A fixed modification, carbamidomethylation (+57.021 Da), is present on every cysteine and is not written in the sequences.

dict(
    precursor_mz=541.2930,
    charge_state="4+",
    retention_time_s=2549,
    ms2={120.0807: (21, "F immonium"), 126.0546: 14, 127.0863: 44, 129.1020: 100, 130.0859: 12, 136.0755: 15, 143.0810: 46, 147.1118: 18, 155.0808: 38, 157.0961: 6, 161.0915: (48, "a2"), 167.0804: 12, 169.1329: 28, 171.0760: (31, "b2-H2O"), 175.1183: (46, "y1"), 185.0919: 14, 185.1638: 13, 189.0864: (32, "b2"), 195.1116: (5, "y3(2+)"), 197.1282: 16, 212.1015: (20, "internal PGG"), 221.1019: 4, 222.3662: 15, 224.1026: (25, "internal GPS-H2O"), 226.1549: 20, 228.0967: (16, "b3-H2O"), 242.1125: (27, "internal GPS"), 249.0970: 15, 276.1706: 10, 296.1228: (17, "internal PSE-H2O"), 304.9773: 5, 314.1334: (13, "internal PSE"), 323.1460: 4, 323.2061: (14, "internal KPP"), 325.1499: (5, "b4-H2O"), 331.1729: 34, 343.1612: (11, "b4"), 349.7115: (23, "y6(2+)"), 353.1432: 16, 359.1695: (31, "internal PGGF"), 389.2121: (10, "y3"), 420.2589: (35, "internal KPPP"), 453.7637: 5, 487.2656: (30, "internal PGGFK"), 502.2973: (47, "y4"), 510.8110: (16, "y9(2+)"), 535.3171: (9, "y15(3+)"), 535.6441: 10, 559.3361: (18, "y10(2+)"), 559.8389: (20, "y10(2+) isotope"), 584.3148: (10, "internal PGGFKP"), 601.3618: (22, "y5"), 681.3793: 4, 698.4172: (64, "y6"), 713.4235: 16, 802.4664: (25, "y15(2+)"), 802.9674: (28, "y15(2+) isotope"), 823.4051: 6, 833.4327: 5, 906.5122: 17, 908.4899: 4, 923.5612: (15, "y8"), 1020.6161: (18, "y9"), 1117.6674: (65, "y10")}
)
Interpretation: STGPSEPGGFKPPPKPVIVDR, 99%
Mods: none; Formula: C98H156N26O29; Monoisotopic mass: 2161.1532 Da; Precursor mass error: -4.7 ppm; Explained intensity: 59%; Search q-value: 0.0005; From protein: Large ribosomal subunit protein bL19m (Mrpl19, Q9D338); Position in protein: 45-65

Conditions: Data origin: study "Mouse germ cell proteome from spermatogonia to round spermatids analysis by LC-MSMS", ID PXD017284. The sample derives from Mus musculus. Conditions of this sample: material: male germ cells; fraction: fraction 4. enzyme=trypsin. The peptide ions were fragmented by HCD; the mass spectrometer was Q Exactive HF.